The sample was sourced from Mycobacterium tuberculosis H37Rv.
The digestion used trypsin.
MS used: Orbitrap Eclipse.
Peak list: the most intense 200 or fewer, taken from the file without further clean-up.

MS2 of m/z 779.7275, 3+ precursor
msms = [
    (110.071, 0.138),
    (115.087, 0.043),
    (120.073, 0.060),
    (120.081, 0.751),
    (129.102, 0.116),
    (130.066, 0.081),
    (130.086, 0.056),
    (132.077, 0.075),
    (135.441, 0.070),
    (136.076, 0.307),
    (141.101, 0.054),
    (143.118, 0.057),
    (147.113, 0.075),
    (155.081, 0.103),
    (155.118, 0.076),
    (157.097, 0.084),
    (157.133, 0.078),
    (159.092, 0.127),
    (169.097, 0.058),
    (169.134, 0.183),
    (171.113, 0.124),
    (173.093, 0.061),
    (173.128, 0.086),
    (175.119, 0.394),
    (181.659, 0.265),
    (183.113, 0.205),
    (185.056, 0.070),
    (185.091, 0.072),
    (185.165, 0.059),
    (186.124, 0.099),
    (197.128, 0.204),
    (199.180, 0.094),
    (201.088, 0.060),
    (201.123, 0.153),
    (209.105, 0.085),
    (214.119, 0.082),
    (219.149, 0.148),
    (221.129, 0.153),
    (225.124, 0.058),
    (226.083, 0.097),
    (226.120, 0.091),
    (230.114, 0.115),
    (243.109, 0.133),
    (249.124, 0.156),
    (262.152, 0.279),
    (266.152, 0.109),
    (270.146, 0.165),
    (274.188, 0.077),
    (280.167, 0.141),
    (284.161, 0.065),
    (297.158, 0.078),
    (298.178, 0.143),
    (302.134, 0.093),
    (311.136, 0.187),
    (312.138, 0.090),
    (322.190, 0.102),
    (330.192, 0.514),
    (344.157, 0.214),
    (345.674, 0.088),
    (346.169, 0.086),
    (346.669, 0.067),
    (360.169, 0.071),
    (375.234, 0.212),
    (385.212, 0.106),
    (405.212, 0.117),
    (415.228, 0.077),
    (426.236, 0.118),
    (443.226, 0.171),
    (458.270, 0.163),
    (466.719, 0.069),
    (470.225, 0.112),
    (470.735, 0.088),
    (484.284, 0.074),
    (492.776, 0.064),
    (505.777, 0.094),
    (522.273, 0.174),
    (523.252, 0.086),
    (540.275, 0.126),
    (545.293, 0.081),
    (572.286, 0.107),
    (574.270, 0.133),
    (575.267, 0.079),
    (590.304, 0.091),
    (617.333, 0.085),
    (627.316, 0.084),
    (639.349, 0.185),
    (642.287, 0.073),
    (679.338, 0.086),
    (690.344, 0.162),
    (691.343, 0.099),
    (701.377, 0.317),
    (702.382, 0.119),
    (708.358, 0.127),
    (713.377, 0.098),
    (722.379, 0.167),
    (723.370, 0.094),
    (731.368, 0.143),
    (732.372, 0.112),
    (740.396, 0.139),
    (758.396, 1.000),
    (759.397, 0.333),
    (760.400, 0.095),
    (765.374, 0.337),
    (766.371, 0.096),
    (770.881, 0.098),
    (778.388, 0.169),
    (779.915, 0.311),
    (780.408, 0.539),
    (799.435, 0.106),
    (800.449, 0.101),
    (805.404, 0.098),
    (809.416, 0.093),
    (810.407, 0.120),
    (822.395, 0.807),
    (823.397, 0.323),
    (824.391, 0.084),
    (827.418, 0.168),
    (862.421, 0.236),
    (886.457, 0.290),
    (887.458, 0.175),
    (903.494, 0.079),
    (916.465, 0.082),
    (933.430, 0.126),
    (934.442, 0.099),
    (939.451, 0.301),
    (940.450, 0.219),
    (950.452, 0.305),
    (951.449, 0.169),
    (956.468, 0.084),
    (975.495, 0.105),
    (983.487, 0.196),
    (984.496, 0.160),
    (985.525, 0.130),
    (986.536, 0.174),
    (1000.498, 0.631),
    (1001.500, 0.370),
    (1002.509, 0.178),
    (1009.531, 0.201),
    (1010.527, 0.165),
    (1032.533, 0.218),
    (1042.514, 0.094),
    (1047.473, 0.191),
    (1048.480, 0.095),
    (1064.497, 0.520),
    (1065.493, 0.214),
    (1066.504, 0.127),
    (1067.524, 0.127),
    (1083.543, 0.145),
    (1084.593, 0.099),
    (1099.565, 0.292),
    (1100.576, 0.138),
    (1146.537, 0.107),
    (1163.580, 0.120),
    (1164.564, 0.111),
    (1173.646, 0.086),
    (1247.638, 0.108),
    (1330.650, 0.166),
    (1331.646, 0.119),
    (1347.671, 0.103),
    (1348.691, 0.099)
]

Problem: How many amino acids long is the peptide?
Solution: 21 residues long.

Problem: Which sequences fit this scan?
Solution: {"LSSPVTQNVTFVNQGGWM(ox)LSR": 0.99}

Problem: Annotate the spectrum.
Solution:
- 120.081: imm F
- 159.092: imm W
- 173.128: a2+
- 175.119: y1+
- 183.113: b2-H2O+
- 201.123: b2+
- 243.109: int QGG
- 262.152: y2+
- 266.152: int SPV-H2O
- 270.146: b3-H2O+
- 280.167: int PVT-H2O
- 284.161: int SPV
- 298.178: int PVT
- 344.157: int TQN
- 345.674: y5-H2O++
- 346.169: y5-NH3++
- 346.669: y5-NH3++ M+1
- 375.234: y3+
- 385.212: b4+
- 426.236: int PVTQ
- 443.226: int VTQN
- 458.270: y4-CH4SO+
- 466.719: y8-H2O++
- 484.284: b5+
- 522.273: y4+
- 540.275: int PVTQN
- 639.349: int PVTQNV
- 690.344: y5-H2O+
- 691.343: y5-H2O+ M+1
- 701.377: y6-CH4SO+
- 702.382: y6-CH4SO+ M+1
- 708.358: y5+
- 713.377: b7+
- 758.396: y7-CH4SO+
- 759.397: y7-CH4SO+ M+1
- 760.400: y7-CH4SO+ M+2
- 765.374: y6+
- 766.371: y6+ M+1
- 799.435: a8+
- 809.416: b8-H2O+
- 810.407: b8-NH3+
- 822.395: y7+
- 823.397: y7+ M+1
- 827.418: b8+
- 886.457: y8-CH4SO+
- 887.458: y8-CH4SO+ M+1
- 933.430: y8-NH3+
- 950.452: y8+
- 951.449: y8+ M+1
- 1000.498: y9-CH4SO+
- 1001.500: y9-CH4SO+ M+1
- 1002.509: y9-CH4SO+ M+2
- 1009.531: b10-H2O+
- 1010.527: b10-H2O+ M+1
- 1047.473: y9-NH3+
- 1048.480: y9-NH3+ M+1
- 1064.497: y9+
- 1065.493: y9+ M+1
- 1066.504: y9+ M+2
- 1099.565: y10-CH4SO+
- 1100.576: y10-CH4SO+ M+1
- 1146.537: y10-NH3+
- 1163.580: y10+

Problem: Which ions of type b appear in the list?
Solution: b2, b4, b5, b7 and b8.

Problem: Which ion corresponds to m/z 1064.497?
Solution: m/z 1064.497 = y9+; the last 9 residues (NQGGWMLSR), charge 1+.